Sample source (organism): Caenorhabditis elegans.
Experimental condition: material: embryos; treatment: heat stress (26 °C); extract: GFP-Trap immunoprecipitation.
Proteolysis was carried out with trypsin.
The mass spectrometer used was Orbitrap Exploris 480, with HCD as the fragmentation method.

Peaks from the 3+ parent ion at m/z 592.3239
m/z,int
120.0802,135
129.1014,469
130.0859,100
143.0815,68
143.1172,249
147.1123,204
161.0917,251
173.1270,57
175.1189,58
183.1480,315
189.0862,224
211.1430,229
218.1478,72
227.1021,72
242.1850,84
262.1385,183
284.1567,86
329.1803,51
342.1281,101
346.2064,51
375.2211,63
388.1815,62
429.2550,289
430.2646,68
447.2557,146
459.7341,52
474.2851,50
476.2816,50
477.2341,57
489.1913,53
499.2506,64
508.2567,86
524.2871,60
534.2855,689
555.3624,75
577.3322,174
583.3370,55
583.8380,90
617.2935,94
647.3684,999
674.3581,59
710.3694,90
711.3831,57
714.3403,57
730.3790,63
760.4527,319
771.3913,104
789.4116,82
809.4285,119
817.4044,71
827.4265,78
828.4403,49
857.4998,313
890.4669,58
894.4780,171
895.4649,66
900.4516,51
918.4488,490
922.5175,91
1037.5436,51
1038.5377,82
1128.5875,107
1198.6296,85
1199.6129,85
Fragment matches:
* 147.1123 = y(1) +K
* 218.1478 = y(2) +A
* 346.2064 = y(3) +Q
* 447.2557 = y(4) +T
* 534.2855 = y(5) +S
* 647.3684 = y(6) +I
* 760.4527 = y(7) +L
* 857.4998 = y(8) +P
* 429.2550 = y(8)(2+)
* 1198.6296 = y(11) +PDE
* 189.0862 = b(2) +TS
* 430.2646 = b(4) +LK
* 577.3322 = b(5) +F
* 789.4116 = b(7) +PD
* 918.4488 = b(8) +E
* 459.7341 = b(8)(2+)
* 508.2567 = b(9)(2+) +P
* 1128.5875 = b(10) +L
* 129.1014 = y(1)-H2O
* 130.0859 = y(1)-NH3
* 329.1803 = y(3)-NH3
* 284.1567 = b(3)-H2O
* 499.2506 = b(9)-H2O(2+)
* 161.0917 = a(2)
* 183.1480 = int(PL-CO)
* 211.1430 = int(PL)
* 227.1021 = int(EP)
* 242.1850 = int(LK)
* 342.1281 = int(PDE)
* 388.1815 = int(STQA)
* 476.2816 = int(SLKF)
* 120.0802 = Imm-F
Best match: TSLKFPDEPLISTQAK
Confidence in the match: almost certain, 99%
Modifications: none
Molecular formula: C80H131N19O26
Error: -0.8 ppm
Share of listed intensity explained: 71%
Bonds covered: 12 of 15
Species: Caenorhabditis elegans